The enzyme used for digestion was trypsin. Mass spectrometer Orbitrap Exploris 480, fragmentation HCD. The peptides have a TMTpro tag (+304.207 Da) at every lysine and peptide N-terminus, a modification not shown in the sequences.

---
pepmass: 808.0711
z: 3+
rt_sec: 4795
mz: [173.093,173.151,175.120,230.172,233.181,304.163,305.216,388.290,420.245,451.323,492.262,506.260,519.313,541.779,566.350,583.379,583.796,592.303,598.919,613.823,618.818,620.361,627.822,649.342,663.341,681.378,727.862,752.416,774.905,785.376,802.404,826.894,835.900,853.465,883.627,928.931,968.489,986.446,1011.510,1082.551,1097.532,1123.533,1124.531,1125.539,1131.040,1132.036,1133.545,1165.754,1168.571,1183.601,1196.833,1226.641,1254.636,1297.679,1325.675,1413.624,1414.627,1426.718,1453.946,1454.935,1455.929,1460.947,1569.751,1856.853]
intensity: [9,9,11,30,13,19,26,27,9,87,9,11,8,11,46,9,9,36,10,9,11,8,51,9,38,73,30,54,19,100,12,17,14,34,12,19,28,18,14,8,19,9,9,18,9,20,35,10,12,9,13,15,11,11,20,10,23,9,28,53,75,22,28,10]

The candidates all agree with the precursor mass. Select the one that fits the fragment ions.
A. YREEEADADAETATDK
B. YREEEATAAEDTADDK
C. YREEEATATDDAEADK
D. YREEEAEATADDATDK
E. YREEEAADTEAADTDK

B - YREEEATAAEDTADDK. The counts of b and y ions that match are 10 for A, 25 for B, 14 for C, 14 for D and 12 for E.

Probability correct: 0.99
Peak assignments:
| m/z | ion |
|---|---|
| 173.093 | internal AT |
| 305.216 | cleaved tag |
| 451.323 | y1 |
| 506.260 | b5(2+) |
| 541.779 | b6(2+) |
| 566.350 | y2 |
| 592.303 | b7(2+) |
| 618.818 | b8-H2O(2+) |
| 627.822 | b8(2+) |
| 663.341 | b9(2+) |
| 681.378 | y3 |
| 727.862 | b10(2+) |
| 752.416 | y4 |
| 785.376 | b11(2+) |
| 826.894 | b12-H2O(2+) |
| 835.900 | b12(2+) |
| 853.465 | y5 |
| 928.931 | b14(2+) |
| 968.489 | y6 |
| 986.446 | b15(2+) |
| 1011.510 | b5 |
| 1082.551 | b6 |
| 1097.532 | y7 |
| 1168.571 | y8 |
| 1183.601 | b7 |
| 1226.641 | a8 |
| 1254.636 | b8 |
| 1297.679 | a9 |
| 1325.675 | b9 |
| 1569.751 | b11 |
| 1856.853 | b14 |